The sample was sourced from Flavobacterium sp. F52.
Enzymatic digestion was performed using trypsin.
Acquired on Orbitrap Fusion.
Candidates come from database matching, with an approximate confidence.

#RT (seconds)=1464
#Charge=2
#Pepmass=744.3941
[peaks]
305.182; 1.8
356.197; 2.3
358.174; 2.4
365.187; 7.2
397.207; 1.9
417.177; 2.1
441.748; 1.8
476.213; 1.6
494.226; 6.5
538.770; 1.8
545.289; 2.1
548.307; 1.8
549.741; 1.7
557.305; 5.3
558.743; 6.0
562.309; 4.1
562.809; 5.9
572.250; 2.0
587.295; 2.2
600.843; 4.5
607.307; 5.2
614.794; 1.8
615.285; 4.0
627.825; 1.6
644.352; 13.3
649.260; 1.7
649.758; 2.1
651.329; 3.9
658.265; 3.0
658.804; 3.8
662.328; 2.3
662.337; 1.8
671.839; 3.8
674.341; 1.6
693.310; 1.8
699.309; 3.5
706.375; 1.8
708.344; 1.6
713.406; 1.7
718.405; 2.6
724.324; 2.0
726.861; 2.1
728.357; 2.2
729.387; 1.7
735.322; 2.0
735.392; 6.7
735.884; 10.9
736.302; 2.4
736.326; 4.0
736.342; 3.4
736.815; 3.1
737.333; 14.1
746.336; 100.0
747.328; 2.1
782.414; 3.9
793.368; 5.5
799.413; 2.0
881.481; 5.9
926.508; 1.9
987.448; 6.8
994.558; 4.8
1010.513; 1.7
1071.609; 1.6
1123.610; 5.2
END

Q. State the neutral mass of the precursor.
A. Mass (neutral) 1486.774 Da, computed as (m/z − 1.00728) × 2.

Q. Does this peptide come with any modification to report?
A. No, there is none to report.

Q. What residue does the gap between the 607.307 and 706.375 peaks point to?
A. The gap amounts to 99.068; the matching residue is valine (V) at residue mass 99.068.

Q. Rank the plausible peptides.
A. AESLRPQVLEMSK (prob. 0.99)

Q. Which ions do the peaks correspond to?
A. 365.187 y3+ | 494.226 y4+ | 607.307 y5+ | 706.375 y6+ | 600.843 y10++ | 644.352 y11++ | 557.305 b5+ | 782.414 b7+ | 881.481 b8+ | 994.558 b9+ | 1123.610 b10+ | 562.309 b10++ | 627.825 b11++ | 476.213 y4-H2O+ | 662.337 b12-H2O++ | 735.392 p-H2O++ | 735.884 p-NH3++

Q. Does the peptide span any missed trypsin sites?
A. The peptide contains none.